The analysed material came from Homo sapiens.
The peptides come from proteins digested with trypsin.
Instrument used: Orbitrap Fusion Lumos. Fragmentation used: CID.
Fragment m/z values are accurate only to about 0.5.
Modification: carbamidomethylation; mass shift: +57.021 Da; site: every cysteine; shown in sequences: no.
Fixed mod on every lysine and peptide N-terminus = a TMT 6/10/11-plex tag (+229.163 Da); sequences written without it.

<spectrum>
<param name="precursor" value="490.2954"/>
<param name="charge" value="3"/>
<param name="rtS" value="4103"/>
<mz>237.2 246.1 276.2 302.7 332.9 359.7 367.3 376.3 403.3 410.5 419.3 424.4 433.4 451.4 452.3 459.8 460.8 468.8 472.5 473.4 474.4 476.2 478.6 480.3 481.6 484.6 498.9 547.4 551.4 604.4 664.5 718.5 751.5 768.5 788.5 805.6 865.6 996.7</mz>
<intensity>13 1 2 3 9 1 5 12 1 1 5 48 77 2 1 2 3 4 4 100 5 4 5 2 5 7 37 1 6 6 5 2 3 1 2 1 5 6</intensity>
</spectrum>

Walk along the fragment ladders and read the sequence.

Since the precursor at m/z 490.2954 has charge 3+, its neutral mass is 1467.864 Da.

Series: y; read from: C-terminus; start: water plus a proton (19.018):
y1 376.3: +357.3 = K(+229.16)
y2 473.4: +97.1 = P
y3 604.4: +131.0 = M
y4 718.5: +114.1 = N
How far from the last y ion to MH+? 750.4 = a gap of unknown composition

b series | from N-terminus | start H+ (1.007):
b1 367.3: +366.3 = H with the terminal +229.16
b2 480.3: +113.0 = L/I
b3 551.4: +71.1 = A
b4 664.5: +113.1 = L/I
b5 751.5: +87.0 = S
b6 865.6: +114.1 = N
b7 996.7: +131.1 = M
What is left from the last b ion to MH+ less water: 454.2 = a gap that fits K(+229.16) + P (order open)

Matched to HIALSNMPK, 1467.864 Da calc. These steps cannot tell L from I.

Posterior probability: 99%
Peak labels:
237.2 y2++
302.7 y3++
332.9 b4++
367.3 b1+
376.3 y1+
424.4 b6-H2O++
433.4 b6++
473.4 y2+
474.4 y2+ isotope
480.3 b2+
498.9 b7++
551.4 b3+
604.4 y3+
664.5 b4+
718.5 y4+
751.5 b5+
865.6 b6+
996.7 b7+